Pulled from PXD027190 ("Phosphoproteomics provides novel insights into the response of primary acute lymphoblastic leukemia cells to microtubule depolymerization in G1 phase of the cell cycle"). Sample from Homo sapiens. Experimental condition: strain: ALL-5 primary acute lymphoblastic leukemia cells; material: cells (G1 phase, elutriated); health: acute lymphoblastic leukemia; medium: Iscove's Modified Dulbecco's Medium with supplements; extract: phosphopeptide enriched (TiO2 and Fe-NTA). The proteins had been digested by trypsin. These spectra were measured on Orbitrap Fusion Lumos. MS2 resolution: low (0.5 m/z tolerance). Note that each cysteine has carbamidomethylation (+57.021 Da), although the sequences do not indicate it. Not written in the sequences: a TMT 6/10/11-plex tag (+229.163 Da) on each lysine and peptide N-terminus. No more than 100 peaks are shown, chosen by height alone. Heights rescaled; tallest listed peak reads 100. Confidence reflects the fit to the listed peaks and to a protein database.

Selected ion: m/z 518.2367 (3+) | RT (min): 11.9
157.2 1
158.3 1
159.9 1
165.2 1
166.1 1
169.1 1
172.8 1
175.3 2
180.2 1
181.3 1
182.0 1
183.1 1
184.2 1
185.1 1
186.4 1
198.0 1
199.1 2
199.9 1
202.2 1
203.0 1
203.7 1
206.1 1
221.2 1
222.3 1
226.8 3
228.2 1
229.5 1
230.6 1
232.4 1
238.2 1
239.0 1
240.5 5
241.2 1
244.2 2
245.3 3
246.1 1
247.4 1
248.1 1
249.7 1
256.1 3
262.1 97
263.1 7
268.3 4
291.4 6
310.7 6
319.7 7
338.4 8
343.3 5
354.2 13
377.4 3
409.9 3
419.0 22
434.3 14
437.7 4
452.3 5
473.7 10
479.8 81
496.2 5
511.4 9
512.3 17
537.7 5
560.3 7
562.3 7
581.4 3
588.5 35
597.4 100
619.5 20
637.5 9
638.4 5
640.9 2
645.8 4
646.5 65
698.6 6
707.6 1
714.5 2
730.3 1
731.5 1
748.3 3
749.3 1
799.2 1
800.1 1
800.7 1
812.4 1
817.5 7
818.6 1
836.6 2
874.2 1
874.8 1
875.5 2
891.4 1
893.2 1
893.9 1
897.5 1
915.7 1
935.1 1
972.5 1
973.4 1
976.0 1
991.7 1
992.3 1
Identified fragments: 262.1: y2; 291.4: b3(2+); 319.7: b4(2+); 343.3: b1; 354.2: b5-H3PO4(2+); 419.0: b6-H3PO4(2+); 434.3: y4; 437.7: y9-H3PO4(2+); 452.3: a2; 496.2: b7(2+); 511.4: b8-H3PO4(2+); 512.3: precursor-H2O(3+); 537.7: y10(2+); 560.3: b8(2+); 562.3: y5; 581.4: b3; 588.5: b9(2+); 597.4: b10-H3PO4(2+); 619.5: y6; 637.5: b10-H2O(2+); 646.5: b10(2+); 748.3: y7; 749.3: y7+i; 817.5: y8-H3PO4; 818.6: y8-H3PO4+i; 836.6: b6-H3PO4
Call: LHTGS(+79.97)EGQGDSR
Reliability: near certain
Other contenders: -
Formula: C56[13C]4H99N19[15N]O26P
Calculated mass: 1551.6882 Da
Intensity explained: 71%
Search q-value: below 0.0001
From protein: Rap1 GTPase-activating protein 2 (RAP1GAP2, Q684P5)
Residues: 570-581
Organism: Homo sapiens
Neutral mass: 1551.688 Da